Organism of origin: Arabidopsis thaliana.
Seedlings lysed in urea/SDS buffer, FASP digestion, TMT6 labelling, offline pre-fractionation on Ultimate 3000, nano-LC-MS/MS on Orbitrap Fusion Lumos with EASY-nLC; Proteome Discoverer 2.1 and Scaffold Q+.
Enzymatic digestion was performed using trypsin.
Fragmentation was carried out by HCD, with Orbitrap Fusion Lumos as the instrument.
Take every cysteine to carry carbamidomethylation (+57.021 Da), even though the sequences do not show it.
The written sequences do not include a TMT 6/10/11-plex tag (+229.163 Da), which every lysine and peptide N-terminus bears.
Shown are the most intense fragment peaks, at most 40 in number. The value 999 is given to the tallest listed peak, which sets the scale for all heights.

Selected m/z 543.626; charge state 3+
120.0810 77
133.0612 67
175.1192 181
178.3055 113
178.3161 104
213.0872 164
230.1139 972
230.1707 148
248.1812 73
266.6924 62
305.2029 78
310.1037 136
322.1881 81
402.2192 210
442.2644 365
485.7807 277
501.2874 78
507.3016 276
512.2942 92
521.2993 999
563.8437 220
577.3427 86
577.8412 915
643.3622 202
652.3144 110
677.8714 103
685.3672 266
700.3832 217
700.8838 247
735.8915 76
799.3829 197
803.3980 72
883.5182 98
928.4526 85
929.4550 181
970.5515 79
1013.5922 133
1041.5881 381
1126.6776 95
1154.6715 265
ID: RPITADSALMNPN
Conf.: 99%
Lower-ranked matches: none close
Monoisotopic mass: 1627.8555 Da
Explained intensity: 67%
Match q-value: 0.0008
Precursor neutral mass: 1627.856 Da
Peptide ends: one end was not made by the enzyme
Annotated peaks: 133.0612 [y1], 230.1139 [y2], 883.5182 [b6], 442.2644 [b6 2+], 970.5515 [b7], 485.7807 [b7 2+], 1041.5881 [b8], 521.2993 [b8 2+], 1154.6715 [b9], 577.8412 [b9 2+], 643.3622 [b10 2+], 700.3832 [b11 2+], 213.0872 [y2-NH3], 512.2942 [b8-H2O 2+], 1013.5922 [a8], 1126.6776 [a9], 230.1707 [tag ion], 700.8838 [b11 2+ isotope]